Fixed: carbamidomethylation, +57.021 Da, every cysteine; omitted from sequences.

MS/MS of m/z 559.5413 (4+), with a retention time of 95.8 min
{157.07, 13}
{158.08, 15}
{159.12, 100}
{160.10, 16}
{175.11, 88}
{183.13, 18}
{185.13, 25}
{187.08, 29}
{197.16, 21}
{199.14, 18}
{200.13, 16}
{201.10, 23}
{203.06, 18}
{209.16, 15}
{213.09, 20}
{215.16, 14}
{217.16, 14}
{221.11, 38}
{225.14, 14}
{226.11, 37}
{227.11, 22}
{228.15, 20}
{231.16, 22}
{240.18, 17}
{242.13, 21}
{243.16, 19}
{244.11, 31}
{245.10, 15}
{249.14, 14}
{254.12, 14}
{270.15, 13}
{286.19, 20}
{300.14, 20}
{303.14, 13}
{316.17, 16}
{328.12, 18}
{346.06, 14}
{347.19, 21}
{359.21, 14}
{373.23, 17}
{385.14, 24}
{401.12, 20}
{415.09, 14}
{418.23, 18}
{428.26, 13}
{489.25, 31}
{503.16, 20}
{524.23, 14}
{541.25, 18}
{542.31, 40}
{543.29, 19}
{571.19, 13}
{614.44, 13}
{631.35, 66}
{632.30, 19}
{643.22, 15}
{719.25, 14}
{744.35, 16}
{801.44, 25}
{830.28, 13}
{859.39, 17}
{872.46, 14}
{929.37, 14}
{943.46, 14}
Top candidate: SVTFPKCEDLDAAGIAASVKR
Chance of being right: 0.90
Other candidates: none found
PTMs: only the fixed ones
Formula: C96H159N27O32S
Share of listed intensity explained: 38%
Backbone bonds with an ion: 9 of 20
From protein: Protein YebF (yebF, P33219)
Location: 29-49
Organism: Escherichia coli
Measured neutral mass: 2234.136 Da
Ion assignments:
- y1-H2O, 157.07
- y1-NH3, 158.08
- a2, 159.12
- y1, 175.11
- b2, 187.08
- b3-H2O, 270.15
- y2-NH3, 286.19
- y2, 303.14
- y6²⁺, 316.17
- y4, 489.25
- y5-H2O, 542.31
- y6, 631.35
- y6+i, 632.30
- y7, 744.35
- y8, 801.44
- y9, 872.46
- y10, 943.46

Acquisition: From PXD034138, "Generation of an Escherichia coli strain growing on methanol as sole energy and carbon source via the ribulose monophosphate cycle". Organism of origin: Escherichia coli. Conditions of this sample: material: cells. Proteins were digested with trypsin. Acquisition was done on Orbitrap Fusion Lumos. Expect fragment mass errors of up to 0.5 m/z.